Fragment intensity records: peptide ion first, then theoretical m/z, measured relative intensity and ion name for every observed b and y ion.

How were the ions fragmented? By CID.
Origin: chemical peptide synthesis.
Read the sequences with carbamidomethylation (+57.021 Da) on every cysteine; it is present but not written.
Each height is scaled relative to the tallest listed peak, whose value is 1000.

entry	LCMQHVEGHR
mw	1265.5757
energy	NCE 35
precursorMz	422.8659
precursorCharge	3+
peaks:
  175.119; 175 <y1>
  185.103; 18 <y3^2>
  274.122; 249 <b2>
  299.159; 37 <y5^2>
  312.178; 22 <y2>
  335.644; 70 <b5^2>
  367.688; 102 <y6^2>
  369.199; 128 <y3>
  385.178; 154 <b6^2>
  405.162; 319 <b3>
  431.718; 33 <y7^2>
  478.210; 27 <b8^2>
  497.238; 1000 <y8^2>
  498.242; 531 <y4>
  533.221; 53 <b4>
  546.739; 106 <b9^2>
  577.253; 541 <y9^2>
  597.310; 76 <y5>
  670.280; 53 <b5>
  734.369; 34 <y6>
  769.348; 2 <b6>
  862.428; 4 <y7>
  898.391; 1 <b7>
  955.412; 2 <b8>

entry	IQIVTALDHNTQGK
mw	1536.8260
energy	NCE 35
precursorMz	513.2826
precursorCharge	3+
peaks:
  147.113; 1 <y1>
  204.134; 16 <y2>
  217.124; 1 <y4^2>
  242.150; 1000 <b2>
  332.193; 9 <y3>
  342.675; 118 <y6^2>
  355.234; 283 <b3>
  400.188; 31 <y7^2>
  433.241; 29 <y4>
  454.302; 49 <b4>
  456.730; 64 <y8^2>
  496.282; 27 <b9^2>
  547.283; 36 <y5>
  553.304; 10 <b10^2>
  555.350; 7 <b5>
  603.828; 5 <b11^2>
  626.387; 24 <b6>
  667.857; 9 <b12^2>
  684.342; 57 <y6>
  696.367; 16 <b13^2>
  739.471; 5 <b7>
  799.369; 66 <y7>
  854.498; 17 <b8>
  912.453; 28 <y8>
  983.490; 14 <y9>
  991.557; 1 <b9>
  1084.538; 28 <y10>
  1183.607; 2 <y11>
  1206.648; 1 <b11>
  1296.691; 1 <y12>

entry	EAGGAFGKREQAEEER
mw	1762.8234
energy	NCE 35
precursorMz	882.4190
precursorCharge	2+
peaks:
  304.162; 370 <y2>
  315.130; 6 <b4>
  359.680; 10 <b8^2>
  386.167; 16 <b5>
  433.204; 188 <y3>
  502.251; 14 <b10^2>
  533.235; 6 <b6>
  562.247; 48 <y4>
  587.794; 67 <y9^2>
  590.257; 18 <b7>
  601.799; 18 <b12^2>
  616.305; 45 <y10^2>
  633.284; 86 <y5>
  666.321; 520 <b13^2>
  689.839; 54 <y11^2>
  718.352; 28 <b8>
  725.358; 59 <y12^2>
  753.868; 77 <y13^2>
  761.342; 141 <y6>
  782.379; 101 <y14^2>
  795.363; 64 <b15^2>
  817.898; 1000 <y15^2>
  874.453; 426 <b9>
  890.385; 133 <y7>
  1003.496; 170 <b10>
  1046.486; 32 <y8>
  1131.554; 55 <b11>
  1174.581; 10 <y9>
  1202.591; 42 <b12>
  1231.603; 11 <y10>
  1331.634; 248 <b13>
  1460.676; 491 <b14>
  1589.719; 311 <b15>
  1634.788; 4 <y15>

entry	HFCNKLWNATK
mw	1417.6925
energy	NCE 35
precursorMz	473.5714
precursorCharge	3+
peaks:
  143.071; 1 <b2^2>
  147.113; 52 <y1>
  160.102; 3 <y3^2>
  217.124; 6 <y4^2>
  223.086; 1 <b3^2>
  248.160; 56 <y2>
  280.108; 14 <b4^2>
  285.135; 194 <b2>
  310.164; 12 <y5^2>
  319.198; 39 <y3>
  344.155; 42 <b5^2>
  366.706; 192 <y6^2>
  400.697; 369 <b6^2>
  430.753; 38 <y7^2>
  433.241; 196 <y4>
  445.165; 64 <b3>
  487.775; 16 <y8^2>
  493.737; 51 <b7^2>
  550.758; 44 <b8^2>
  559.208; 170 <b4>
  567.790; 363 <y9^2>
  586.277; 74 <b9^2>
  619.320; 1000 <y5>
  636.801; 169 <b10^2>
  641.324; 708 <y10^2>
  687.303; 280 <b5>
  732.404; 344 <y6>
  800.387; 20 <b6>
  860.499; 13 <y7>
  974.542; 8 <y8>
  986.466; 8 <b7>
  1100.509; 2 <b8>

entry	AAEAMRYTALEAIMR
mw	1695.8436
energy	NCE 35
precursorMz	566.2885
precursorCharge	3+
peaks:
  175.119; 58 <y1>
  210.125; 3 <y3^2>
  245.644; 9 <y4^2>
  272.124; 47 <b3>
  306.159; 240 <y2>
  310.165; 26 <y5^2>
  315.655; 18 <b6^2>
  343.161; 41 <b4>
  366.707; 282 <y6^2>
  397.187; 21 <b7^2>
  402.226; 48 <y7^2>
  419.243; 533 <y3>
  447.711; 275 <b8^2>
  452.750; 32 <y8^2>
  474.202; 354 <b5>
  483.229; 514 <b9^2>
  490.281; 749 <y4>
  534.281; 29 <y9^2>
  539.771; 507 <b10^2>
  604.292; 598 <b11^2>
  612.332; 58 <y10^2>
  619.323; 834 <y5>
  630.303; 116 <b6>
  639.811; 463 <b12^2>
  677.852; 182 <y11^2>
  696.353; 424 <b13^2>
  713.371; 487 <y12^2>
  732.407; 413 <y6>
  761.873; 131 <b14^2>
  777.892; 1000 <y13^2>
  793.366; 45 <b7>
  803.444; 230 <y7>
  813.411; 57 <y14^2>
  894.414; 107 <b8>
  904.492; 26 <y8>
  965.451; 318 <b9>
  1067.555; 8 <y9>
  1078.535; 69 <b10>
  1207.578; 3 <b11>
  1278.615; 14 <b12>
  1391.699; 1 <b13>

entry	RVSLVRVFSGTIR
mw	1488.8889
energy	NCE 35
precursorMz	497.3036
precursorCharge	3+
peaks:
  172.108; 1 <b3^2>
  175.119; 256 <y1>
  195.129; 3 <y3^2>
  256.177; 15 <b2>
  267.156; 6 <y5^2>
  278.184; 15 <b5^2>
  288.203; 44 <y2>
  340.690; 20 <y6^2>
  343.209; 31 <b3>
  356.235; 496 <b6^2>
  389.251; 37 <y3>
  390.224; 13 <y7^2>
  405.769; 40 <b7^2>
  446.272; 230 <y4>
  456.293; 300 <b4>
  468.275; 55 <y8^2>
  479.303; 121 <b8^2>
  517.809; 34 <y9^2>
  522.819; 49 <b9^2>
  533.304; 476 <y5>
  551.330; 158 <b10^2>
  555.361; 204 <b5>
  574.351; 50 <y10^2>
  601.854; 608 <b11^2>
  617.867; 644 <y11^2>
  658.396; 900 <b12^2>
  667.401; 1000 <y12^2>
  680.373; 454 <y6>
  711.462; 7 <b6>
  779.441; 359 <y7>
  810.531; 2 <b7>
  935.542; 1 <y8>
  957.599; 3 <b8>
  1034.611; 1 <y9>
  1101.653; 1 <b10>
  1202.700; 7 <b11>

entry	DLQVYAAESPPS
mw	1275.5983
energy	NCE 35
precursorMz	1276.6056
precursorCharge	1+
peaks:
  357.177; 1 <b3>
  387.187; 2 <y4>
  456.245; 8 <b4>
  516.230; 10 <y5>
  587.267; 7 <y6>
  619.309; 25 <b5>
  658.304; 7 <y7>
  690.346; 55 <b6>
  761.383; 70 <b7>
  821.368; 13 <y8>
  890.425; 196 <b8>
  920.436; 3 <y9>
  977.457; 1000 <b9>
  1048.495; 3 <y10>
  1074.510; 22 <b10>
  1161.579; 6 <y11>
  1171.563; 14 <b11>